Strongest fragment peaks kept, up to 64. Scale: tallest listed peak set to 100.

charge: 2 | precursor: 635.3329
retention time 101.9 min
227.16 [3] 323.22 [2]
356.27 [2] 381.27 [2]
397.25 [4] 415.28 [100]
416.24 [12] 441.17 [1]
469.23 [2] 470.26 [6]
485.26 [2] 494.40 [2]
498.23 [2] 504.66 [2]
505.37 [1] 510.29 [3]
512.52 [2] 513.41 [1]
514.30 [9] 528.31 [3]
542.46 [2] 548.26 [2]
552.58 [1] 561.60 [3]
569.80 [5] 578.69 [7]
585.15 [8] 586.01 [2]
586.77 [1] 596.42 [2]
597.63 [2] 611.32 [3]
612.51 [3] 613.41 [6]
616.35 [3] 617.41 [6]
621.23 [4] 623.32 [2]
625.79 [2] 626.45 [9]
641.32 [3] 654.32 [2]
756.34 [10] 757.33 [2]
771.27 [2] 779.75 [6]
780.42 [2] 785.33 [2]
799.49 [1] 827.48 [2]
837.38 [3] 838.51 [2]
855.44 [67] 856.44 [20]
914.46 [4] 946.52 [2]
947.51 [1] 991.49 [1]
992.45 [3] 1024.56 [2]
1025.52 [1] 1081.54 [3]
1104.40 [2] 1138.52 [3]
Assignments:
227.16	b(2)
397.25	y(4)-H2O
415.28	y(4)
416.24	y(4) 13C
514.30	y(5)
611.32	y(6)-H2O
613.41	a(6)
623.32	b(6)-H2O
626.45	p-H2O^2
641.32	b(6)
756.34	b(7)
757.33	b(7) 13C
837.38	b(8)-H2O
838.51	b(8)-H2O 13C
855.44	b(8)
856.44	b(8) 13C
914.46	y(9)
1081.54	b(10)
Putative IDs:
* LIEEGVDVPEGL [high, 90%]
* DLGEVELVEPGL [very low, 5%]
Different peptides fit this precursor.
Modifications: none; Molecular formula: C56H92N12O21; Theoretical neutral mass: 1268.6500 Da; Mass error: +1.0 ppm; Explained intensity: 69%

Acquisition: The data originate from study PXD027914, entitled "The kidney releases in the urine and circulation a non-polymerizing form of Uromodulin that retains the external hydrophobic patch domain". Organism of origin: Homo sapiens. Enzyme: chymotrypsin. The data were collected using CID fragmentation. Expect fragment mass errors of up to 0.5 m/z.